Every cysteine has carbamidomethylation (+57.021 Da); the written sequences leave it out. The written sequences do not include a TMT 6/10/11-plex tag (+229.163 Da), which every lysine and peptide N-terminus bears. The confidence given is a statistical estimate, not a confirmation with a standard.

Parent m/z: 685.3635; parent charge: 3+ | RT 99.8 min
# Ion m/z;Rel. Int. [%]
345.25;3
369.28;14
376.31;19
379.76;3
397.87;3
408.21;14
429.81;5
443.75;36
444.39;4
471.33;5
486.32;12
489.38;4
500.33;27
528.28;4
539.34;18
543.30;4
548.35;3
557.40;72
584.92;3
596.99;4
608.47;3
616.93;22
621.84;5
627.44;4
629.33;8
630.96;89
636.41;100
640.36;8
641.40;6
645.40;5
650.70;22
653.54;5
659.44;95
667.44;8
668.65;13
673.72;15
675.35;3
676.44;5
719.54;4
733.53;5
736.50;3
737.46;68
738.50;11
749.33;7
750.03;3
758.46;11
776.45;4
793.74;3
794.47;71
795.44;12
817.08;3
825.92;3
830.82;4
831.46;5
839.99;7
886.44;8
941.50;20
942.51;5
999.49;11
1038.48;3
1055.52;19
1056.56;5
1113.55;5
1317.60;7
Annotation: {"376.31": "y1", "539.34": "y2", "640.36": "y3", "737.46": "y4", "369.28": "y4 2+", "794.47": "y5", "397.87": "y5 2+", "941.50": "y6", "471.33": "y6 2+", "1055.52": "y7", "528.28": "y7 2+", "584.92": "y8 2+", "345.25": "b1", "629.33": "b3", "379.76": "b4 2+", "408.21": "b5 2+", "886.44": "b6", "443.75": "b6 2+", "999.49": "b7", "500.33": "b7 2+", "1113.55": "b8", "557.40": "b8 2+", "630.96": "b9 2+", "1317.60": "b10", "659.44": "b10 2+", "839.99": "b13 2+", "776.45": "y5-H2O", "621.84": "b9-H2O 2+", "758.46": "b4 or b12 2+", "738.50": "y4 isotope", "795.44": "y5 isotope", "942.51": "y6 isotope", "1056.56": "y7 isotope"}
Best hit: DFHEGAINFGPTYK
Match probability: 99%
Modified residues: only the fixed ones
Error: +0.6 ppm
Bonds covered: 12 of 13
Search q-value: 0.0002
Organism: Homo sapiens

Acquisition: The sample derives from Homo sapiens. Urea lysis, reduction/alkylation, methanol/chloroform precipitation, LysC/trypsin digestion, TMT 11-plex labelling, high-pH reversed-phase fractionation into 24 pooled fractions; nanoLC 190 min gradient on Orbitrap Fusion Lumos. Digest: trypsin. The fragmentation method was CID, and the measurements were made on Orbitrap Fusion Lumos. Fragments were measured at unit resolution, so match them within 0.5 m/z.